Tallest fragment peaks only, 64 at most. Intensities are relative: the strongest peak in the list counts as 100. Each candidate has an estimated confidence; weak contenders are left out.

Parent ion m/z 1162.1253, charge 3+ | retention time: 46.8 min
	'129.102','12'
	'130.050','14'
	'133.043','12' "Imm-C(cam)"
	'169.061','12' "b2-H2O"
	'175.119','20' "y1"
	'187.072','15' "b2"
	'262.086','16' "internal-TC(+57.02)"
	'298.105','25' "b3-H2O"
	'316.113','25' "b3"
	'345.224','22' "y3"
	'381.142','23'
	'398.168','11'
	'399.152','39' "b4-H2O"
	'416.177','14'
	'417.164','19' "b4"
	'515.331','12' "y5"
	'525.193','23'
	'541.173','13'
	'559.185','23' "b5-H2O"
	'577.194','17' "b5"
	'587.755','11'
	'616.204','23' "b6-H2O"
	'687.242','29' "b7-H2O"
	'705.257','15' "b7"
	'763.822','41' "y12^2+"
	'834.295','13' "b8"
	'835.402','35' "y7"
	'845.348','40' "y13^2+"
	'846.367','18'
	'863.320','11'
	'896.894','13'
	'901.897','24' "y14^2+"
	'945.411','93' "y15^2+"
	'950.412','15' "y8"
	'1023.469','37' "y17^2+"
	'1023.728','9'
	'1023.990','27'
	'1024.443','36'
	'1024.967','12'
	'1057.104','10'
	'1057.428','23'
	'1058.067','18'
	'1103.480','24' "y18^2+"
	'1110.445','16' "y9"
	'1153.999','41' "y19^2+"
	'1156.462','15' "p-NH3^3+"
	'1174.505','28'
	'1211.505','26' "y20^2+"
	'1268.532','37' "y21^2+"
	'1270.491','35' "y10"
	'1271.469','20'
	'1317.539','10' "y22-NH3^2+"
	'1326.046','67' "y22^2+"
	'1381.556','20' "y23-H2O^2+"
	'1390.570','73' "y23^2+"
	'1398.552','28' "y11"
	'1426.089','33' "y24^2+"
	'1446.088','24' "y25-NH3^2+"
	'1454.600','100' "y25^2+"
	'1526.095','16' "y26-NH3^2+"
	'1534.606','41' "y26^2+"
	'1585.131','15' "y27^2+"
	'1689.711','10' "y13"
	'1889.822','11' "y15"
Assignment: EGETC(+57.02)GAEDNDTC(+57.02)GVSLYKQC(+57.02)C(+57.02)DC(+57.02)C(+57.02)GLGLR
P(correct): 99%
Mods: carbamidomethylation on C5, carbamidomethylation on C13, carbamidomethylation on C21, carbamidomethylation on C22, carbamidomethylation on C24 and carbamidomethylation on C25
Theoretical neutral mass: 3483.3564 Da
Precursor error: -0.7 ppm
Intensity explained: 79%
Species: Mus musculus
Measured neutral mass: 3483.354 Da
Residues whose order the peaks leave open: E1-G2, G14-V15, G26-L27, G28-L29

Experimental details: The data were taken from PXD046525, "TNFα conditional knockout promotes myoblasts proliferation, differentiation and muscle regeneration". Sample: Mus musculus. Conditions of this sample: material: primary myoblasts; genotype: floxed control (Tnf flox); time: 2 days differentiation; extract: nuclear protein fraction. Proteolytic enzyme: trypsin. The measurements used Orbitrap Exploris 480 as the mass spectrometer and HCD for fragmentation.